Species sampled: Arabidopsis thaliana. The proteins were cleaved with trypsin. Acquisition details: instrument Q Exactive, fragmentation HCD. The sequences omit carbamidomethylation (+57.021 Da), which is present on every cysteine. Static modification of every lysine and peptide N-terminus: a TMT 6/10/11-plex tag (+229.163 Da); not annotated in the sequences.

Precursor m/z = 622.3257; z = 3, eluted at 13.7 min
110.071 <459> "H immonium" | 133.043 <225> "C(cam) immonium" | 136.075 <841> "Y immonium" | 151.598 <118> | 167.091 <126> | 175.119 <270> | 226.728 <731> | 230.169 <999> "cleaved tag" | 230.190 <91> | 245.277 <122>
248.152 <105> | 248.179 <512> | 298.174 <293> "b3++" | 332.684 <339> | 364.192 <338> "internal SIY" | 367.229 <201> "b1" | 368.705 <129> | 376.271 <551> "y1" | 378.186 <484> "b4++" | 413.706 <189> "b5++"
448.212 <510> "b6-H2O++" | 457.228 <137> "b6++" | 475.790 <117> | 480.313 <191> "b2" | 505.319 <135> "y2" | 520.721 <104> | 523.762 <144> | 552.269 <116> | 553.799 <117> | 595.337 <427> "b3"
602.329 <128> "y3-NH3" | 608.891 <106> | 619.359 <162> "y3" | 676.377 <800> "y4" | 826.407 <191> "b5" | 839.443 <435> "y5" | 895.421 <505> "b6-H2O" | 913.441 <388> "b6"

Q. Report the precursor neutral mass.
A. Take the m/z, subtract 1.00728, multiply what remains by 3, and you get 1863.955 Da.

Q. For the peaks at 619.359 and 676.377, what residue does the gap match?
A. Difference 57.018, in line with glycine (G) (residue mass 57.021).

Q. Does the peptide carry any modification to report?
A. None to report.

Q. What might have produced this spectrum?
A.
  HIDCASIYGNEK (confidence 99%)

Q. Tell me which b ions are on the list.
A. b1, b2, b3, b4, b5 and b6.